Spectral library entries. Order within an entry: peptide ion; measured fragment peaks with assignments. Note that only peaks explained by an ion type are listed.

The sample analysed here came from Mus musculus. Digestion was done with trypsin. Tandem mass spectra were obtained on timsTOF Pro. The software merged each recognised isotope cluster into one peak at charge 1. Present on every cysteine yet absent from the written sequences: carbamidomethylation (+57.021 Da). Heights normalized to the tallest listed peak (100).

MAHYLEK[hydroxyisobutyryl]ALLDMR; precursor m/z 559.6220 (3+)
647.356/100.0 "y5";718.390/71.3 "y6"
534.270/66.0 "y4";1030.506/61.5 "b8"
745.331/35.0 "b6";959.470/30.7 "b7"
421.186/21.9 "y3";1676.853/20.5 "prec"
572.296/12.7 "b9^2+";306.161/10.1 "y2"
931.472/6.5 "a7";1143.589/6.1 "b9"
1238.656/5.3 "b10-18";729.373/5.3 "y11-17^2+"
471.731/5.3 "b7-17^2+";506.758/5.2 "b8-18^2+"
471.231/4.4 "b7-18^2+";932.526/4.0 "y7"
415.217/3.3 "internal EK[hydroxyisobutyryl]A";1012.504/2.4 "b8-18"
344.182/2.3 "internal EK[hydroxyisobutyryl]";727.318/2.1 "b6-18"
616.284/1.9 "b5"
Certainty: 0.90

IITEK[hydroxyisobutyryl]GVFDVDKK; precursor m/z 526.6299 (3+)
1351.708/100.0 "y11";1577.878/52.2 "prec"
1464.793/26.0 "y12";751.398/9.5 "y6"
1121.620/6.1 "y9";907.485/4.8 "y8"
1250.663/4.7 "y10";604.329/3.0 "y5"
728.418/2.8 "b6";1333.700/2.1 "y11-18"
827.485/2.0 "b7";1446.783/1.5 "y12-18"
489.304/1.2 "y4";445.229/1.1 "internal TEK[hydroxyisobutyryl]"
227.175/1.1 "b2";199.178/1.1 "a2"
850.458/1.1 "y7"
Certainty: 0.90